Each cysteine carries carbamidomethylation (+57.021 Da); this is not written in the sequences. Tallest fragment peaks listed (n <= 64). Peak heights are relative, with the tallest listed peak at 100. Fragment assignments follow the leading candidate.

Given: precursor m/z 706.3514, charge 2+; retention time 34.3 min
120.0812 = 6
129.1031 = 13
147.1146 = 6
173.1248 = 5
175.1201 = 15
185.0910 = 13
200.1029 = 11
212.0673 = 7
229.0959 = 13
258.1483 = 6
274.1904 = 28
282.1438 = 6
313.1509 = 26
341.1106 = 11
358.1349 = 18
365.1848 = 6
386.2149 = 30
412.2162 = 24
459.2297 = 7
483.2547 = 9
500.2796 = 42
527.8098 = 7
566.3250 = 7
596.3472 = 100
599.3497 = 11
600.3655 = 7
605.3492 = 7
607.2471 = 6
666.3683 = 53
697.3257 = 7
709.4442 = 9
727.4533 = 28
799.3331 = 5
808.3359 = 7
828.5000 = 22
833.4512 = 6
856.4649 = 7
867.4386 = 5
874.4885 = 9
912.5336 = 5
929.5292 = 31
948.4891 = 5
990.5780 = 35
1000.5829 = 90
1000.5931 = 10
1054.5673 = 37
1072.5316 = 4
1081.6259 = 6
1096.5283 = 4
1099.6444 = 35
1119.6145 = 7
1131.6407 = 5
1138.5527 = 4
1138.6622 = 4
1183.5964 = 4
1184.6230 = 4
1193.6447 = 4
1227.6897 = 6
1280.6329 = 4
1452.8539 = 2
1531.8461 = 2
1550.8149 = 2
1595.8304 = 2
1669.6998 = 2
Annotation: {"175.1201": "y(1) +R", "386.2149": "y(3) +PN", "596.3472": "y(5) +PI", "709.4442": "y(6) +I", "856.4649": "y(7) +M[+15.9949]", "1054.5673": "y(9) +PT", "1183.5964": "y(10) +E", "229.0959": "b(2) +NN", "358.1349": "b(3) +E", "1119.6145": "y(10)-CH4SO", "1280.6329": "y(11)-NH3", "212.0673": "b(2)-NH3", "341.1106": "b(3)-NH3", "799.3331": "b(7)-NH3", "459.2297": "int PTM[+15.9949]I"}
Rank 1: NNEPTM[+15.9949]IPIPNR
Estimated confidence: 99%
Monoisotopic mass: 1410.6925 Da
Intensity explained: 30%
Bonds covered: 7 of 11
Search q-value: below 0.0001
Precursor neutral mass: 1410.688 Da
Stretches of unproven order: P4-T5, P8-I9, P10-N11

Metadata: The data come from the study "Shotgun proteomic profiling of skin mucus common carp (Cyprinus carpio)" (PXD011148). Species: Cyprinus carpio. Mucus solubilized in urea/thiourea/CHAPS lysis buffer, sonicated; 1D SDS-PAGE, silver staining, in-gel trypsin digestion; nano-LC on a 25 cm PepMap C18 column, TripleTOF 5600+ with IDA library runs and SWATH quantification. The sample: material: skin mucus; treatment: Ichthyophthirius multifiliis exposure by cohabitation; time: 1 day post-exposure; group: exposed 1 day. Enzymatic digestion was performed using trypsin. Analysis was carried out on TripleTOF 5600.